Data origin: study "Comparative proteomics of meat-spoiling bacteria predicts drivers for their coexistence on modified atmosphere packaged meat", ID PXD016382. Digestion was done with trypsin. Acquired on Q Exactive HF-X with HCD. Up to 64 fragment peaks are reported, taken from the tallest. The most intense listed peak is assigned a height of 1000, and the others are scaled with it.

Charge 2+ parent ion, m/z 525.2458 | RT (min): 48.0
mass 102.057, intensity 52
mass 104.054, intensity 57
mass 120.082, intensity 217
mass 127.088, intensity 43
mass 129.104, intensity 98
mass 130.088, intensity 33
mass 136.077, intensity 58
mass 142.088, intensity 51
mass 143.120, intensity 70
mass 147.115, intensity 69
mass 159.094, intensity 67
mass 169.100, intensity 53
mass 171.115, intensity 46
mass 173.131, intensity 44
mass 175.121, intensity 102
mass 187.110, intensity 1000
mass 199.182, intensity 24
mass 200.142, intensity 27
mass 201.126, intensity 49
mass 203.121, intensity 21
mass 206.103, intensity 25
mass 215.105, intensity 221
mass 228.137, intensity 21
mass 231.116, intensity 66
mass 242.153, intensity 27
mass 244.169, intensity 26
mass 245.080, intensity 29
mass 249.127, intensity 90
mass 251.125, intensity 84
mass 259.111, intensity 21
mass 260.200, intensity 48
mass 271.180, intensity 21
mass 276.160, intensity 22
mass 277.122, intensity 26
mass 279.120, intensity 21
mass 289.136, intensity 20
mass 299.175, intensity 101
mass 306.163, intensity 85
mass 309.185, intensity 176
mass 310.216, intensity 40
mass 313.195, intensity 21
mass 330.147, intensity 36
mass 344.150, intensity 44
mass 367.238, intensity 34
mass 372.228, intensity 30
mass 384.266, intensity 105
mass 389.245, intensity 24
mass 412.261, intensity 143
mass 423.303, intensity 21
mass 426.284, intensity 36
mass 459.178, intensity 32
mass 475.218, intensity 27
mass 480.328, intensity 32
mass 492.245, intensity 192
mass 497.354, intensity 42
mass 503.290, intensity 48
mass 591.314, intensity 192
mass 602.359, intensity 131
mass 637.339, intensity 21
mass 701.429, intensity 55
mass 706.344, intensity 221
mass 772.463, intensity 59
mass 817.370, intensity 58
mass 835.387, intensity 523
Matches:
#1 DVEDVWMR, 0.99
PTMs: none
Precursor error: +11.7 ppm
Explained intensity: 53%
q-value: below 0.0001
Measured neutral mass: 1048.477 Da
Order not fixed by the main ion series: D1-V2
Matched peaks:
mass 102.057, intensity 52, ann imm(E)
mass 104.054, intensity 57, ann imm(M)
mass 120.082, intensity 217, ann ?
mass 127.088, intensity 43, ann ?
mass 129.104, intensity 98, ann ?
mass 130.088, intensity 33, ann ?
mass 136.077, intensity 58, ann ?
mass 142.088, intensity 51, ann ?
mass 143.120, intensity 70, ann ?
mass 147.115, intensity 69, ann ?
mass 159.094, intensity 67, ann imm(W)
mass 169.100, intensity 53, ann ?
mass 171.115, intensity 46, ann ?
mass 173.131, intensity 44, ann ?
mass 175.121, intensity 102, ann y1
mass 187.110, intensity 1000, ann a2
mass 199.182, intensity 24, ann ?
mass 200.142, intensity 27, ann ?
mass 201.126, intensity 49, ann ?
mass 203.121, intensity 21, ann ?
mass 206.103, intensity 25, ann ?
mass 215.105, intensity 221, ann b2
mass 228.137, intensity 21, ann ?
mass 231.116, intensity 66, ann ?
mass 242.153, intensity 27, ann ?
mass 244.169, intensity 26, ann ?
mass 245.080, intensity 29, ann int ED
mass 249.127, intensity 90, ann ?
mass 251.125, intensity 84, ann ?
mass 259.111, intensity 21, ann ?
mass 260.200, intensity 48, ann ?
mass 271.180, intensity 21, ann ?
mass 276.160, intensity 22, ann ?
mass 277.122, intensity 26, ann ?
mass 279.120, intensity 21, ann ?
mass 289.136, intensity 20, ann y2-NH3
mass 299.175, intensity 101, ann ?
mass 306.163, intensity 85, ann y2
mass 309.185, intensity 176, ann ?
mass 310.216, intensity 40, ann ?
mass 313.195, intensity 21, ann ?
mass 330.147, intensity 36, ann ?
mass 344.150, intensity 44, ann b3
mass 367.238, intensity 34, ann ?
mass 372.228, intensity 30, ann ?
mass 384.266, intensity 105, ann ?
mass 389.245, intensity 24, ann ?
mass 412.261, intensity 143, ann ?
mass 423.303, intensity 21, ann ?
mass 426.284, intensity 36, ann ?
mass 459.178, intensity 32, ann b4
mass 475.218, intensity 27, ann y3-NH3
mass 480.328, intensity 32, ann ?
mass 492.245, intensity 192, ann y3
mass 497.354, intensity 42, ann ?
mass 503.290, intensity 48, ann ?
mass 591.314, intensity 192, ann y4
mass 602.359, intensity 131, ann ?
mass 637.339, intensity 21, ann ?
mass 701.429, intensity 55, ann ?
mass 706.344, intensity 221, ann y5
mass 772.463, intensity 59, ann ?
mass 817.370, intensity 58, ann y6-H2O
mass 835.387, intensity 523, ann y6